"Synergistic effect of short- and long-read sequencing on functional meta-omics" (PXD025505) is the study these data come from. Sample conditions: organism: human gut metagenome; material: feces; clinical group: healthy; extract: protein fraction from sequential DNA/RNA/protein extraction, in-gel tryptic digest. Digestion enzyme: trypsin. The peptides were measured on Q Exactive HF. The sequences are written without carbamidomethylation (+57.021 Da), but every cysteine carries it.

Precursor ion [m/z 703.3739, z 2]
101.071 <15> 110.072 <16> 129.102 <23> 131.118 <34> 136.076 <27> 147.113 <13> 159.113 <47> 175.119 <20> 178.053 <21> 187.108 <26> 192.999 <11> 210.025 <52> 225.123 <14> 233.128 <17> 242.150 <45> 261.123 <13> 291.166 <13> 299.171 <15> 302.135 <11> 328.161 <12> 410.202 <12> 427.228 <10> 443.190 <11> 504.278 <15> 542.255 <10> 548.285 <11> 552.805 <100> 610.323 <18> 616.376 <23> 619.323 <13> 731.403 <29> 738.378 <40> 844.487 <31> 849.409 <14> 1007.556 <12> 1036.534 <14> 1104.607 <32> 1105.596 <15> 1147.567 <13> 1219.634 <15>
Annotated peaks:
- 136.076: Y immonium
- 159.113: a2
- 175.119: y1
- 187.108: b2
- 233.128: internal PY-CO
- 261.123: internal PY
- 302.135: b3
- 504.278: y8²⁺
- 552.805: y9²⁺
- 610.323: y10²⁺
- 616.376: y5
- 731.403: y6
- 844.487: y7
- 1007.556: y8
- 1104.607: y9
- 1219.634: y10
Match: SVDPYLDKEALR
Posterior probability: 85%
Other possibilities: something else 15%
Modified residues: none; Calculated mass: 1404.7249 Da; Error: +5.9 ppm; Share of listed intensity explained: 49%; Measured neutral mass: 1404.733 Da; Order not shown by the fragments: S1-V2, K8-L11